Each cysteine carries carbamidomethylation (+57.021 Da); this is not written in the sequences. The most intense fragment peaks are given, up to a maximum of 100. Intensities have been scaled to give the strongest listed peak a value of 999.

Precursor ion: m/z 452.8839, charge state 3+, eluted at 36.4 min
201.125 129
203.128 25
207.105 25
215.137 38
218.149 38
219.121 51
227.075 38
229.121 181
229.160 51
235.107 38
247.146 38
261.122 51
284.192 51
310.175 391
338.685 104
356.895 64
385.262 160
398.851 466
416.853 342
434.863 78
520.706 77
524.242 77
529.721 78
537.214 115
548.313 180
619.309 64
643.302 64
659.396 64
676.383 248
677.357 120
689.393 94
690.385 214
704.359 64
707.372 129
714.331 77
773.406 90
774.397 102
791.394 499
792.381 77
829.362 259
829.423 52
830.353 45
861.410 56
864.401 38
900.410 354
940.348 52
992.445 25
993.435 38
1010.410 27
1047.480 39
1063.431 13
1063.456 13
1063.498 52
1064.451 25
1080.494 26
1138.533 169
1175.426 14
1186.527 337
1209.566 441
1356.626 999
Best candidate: FAERLEDADYK 0.80
Fragment assignments: y2 = 310.175, b9^2+ = 524.242, b7 = 861.410, b9 = 1047.480, y9 = 1138.533, y10 = 1209.566

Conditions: Sample source (organism): Oncorhynchus mykiss. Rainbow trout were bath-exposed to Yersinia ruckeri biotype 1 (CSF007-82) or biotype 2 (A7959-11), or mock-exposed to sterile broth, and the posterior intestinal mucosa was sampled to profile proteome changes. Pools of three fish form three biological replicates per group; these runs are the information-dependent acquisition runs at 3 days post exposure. Conditions of this sample: material: posterior intestinal mucosa; treatment: mock exposure (sterile tryptic soya broth); time: 3 days post exposure; extract: FASP tryptic digest. Protease: trypsin. Analysis was carried out on TripleTOF 5600.